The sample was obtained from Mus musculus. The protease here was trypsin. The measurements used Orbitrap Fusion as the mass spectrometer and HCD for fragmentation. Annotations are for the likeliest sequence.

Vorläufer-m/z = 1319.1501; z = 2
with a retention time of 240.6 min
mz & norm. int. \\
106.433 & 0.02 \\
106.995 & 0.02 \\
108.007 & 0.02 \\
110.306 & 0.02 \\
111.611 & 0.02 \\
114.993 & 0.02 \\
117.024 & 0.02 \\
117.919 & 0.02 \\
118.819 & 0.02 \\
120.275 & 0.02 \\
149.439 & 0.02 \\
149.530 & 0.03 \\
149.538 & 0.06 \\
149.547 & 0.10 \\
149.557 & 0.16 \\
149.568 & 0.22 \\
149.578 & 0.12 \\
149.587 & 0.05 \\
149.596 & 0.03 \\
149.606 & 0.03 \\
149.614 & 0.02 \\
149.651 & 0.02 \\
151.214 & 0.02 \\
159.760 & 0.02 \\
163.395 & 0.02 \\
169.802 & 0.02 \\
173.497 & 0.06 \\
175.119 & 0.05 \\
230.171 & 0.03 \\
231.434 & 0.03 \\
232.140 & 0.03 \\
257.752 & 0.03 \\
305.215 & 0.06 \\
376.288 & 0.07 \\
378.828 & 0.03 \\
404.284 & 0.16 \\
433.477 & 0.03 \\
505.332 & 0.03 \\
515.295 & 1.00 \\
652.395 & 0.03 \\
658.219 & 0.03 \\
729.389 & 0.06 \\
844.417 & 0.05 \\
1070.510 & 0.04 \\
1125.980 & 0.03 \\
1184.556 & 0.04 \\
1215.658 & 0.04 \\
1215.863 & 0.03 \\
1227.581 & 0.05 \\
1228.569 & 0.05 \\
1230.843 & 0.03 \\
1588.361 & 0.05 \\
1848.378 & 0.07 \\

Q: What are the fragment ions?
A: 175.119 -> y1, 232.140 -> y2, 515.295 -> y5, 729.389 -> y7, 844.417 -> y8, 1070.510 -> y10, 1184.556 -> y11, 404.284 -> b1, 505.332 -> b2, 652.395 -> b3, 1227.581 -> b8, 376.288 -> a1, 305.215 -> whole tag

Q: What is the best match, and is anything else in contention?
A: (+304.21)-VTFSEDDEIINPEDVDPSVGR, almost certain, 99%

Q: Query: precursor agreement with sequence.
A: The expected m/z is 1319.1462, making the error +3.0 ppm.

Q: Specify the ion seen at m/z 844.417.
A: m/z 844.417 is labelled y8, which refers to the last 8 residues (DVDPSVGR), charge 1+.

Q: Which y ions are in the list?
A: y1, y2, y5, y7, y8, y10 and y11.